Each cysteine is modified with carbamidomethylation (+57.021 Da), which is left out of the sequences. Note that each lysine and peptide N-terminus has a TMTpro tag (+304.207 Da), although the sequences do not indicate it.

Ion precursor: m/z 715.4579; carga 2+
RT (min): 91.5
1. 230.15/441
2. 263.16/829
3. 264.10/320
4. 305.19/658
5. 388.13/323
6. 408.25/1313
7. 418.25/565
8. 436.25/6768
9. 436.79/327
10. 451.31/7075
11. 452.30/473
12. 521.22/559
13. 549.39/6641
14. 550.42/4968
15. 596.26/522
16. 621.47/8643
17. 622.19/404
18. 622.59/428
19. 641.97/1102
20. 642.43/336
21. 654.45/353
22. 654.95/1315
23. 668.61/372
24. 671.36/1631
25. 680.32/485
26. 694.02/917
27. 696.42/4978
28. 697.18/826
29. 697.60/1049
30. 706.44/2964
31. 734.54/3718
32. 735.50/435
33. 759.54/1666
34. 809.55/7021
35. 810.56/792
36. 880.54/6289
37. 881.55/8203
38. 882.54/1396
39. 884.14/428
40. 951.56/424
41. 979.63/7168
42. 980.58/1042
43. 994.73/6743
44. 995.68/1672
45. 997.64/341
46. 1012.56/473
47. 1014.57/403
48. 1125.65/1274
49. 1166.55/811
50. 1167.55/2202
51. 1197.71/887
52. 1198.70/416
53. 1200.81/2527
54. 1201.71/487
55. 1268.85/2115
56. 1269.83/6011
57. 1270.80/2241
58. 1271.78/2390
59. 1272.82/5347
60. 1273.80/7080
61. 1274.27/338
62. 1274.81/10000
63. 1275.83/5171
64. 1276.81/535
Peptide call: MIFIAVK
Reliability: 99%
Close rivals: none
Modified residues: only the fixed ones
Calculated monoisotopic mass: 1428.9024 Da
Precursor mass error: -0.8 ppm
Intensity explained: 57%
Bonds covered: 6 of 6
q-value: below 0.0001
Protein match: Antibiotic biosynthesis monooxygenase (KY5_4705, A0A291QE38)
Location: 1-7
Organism: Streptomyces formicae
Observed mass: 1428.901 Da
Order not shown by the fragments: none
Peak assignments: y3+ = 621.47, y5+ = 881.55, b6+ = 979.63, y1+ = 451.31, b4+ = 809.55, b1+ = 436.25, y6+ = 994.73, b2+ = 549.39, b5+ = 880.54, b3+ = 696.42, y2+ = 550.42, y4+ = 734.54, parent-H2O++ = 706.44, y6+ isotope = 995.68, y5+ isotope = 882.54, a1+ = 408.25, b6+ isotope = 980.58, b4+ isotope = 810.56, y1+ isotope = 452.30, y4+ isotope = 735.50, a6+ = 951.56

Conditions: Taxonomy: Streptomyces formicae. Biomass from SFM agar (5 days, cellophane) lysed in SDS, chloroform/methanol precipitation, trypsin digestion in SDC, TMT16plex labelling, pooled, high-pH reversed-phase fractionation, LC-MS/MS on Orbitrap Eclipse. Sample conditions: material: whole-cell biomass; medium: SFM agar; time: 5 days growth. Digestion: trypsin. Instrument used: Orbitrap Eclipse. Fragmentation used: CID. Fragment tolerance: 0.5 m/z.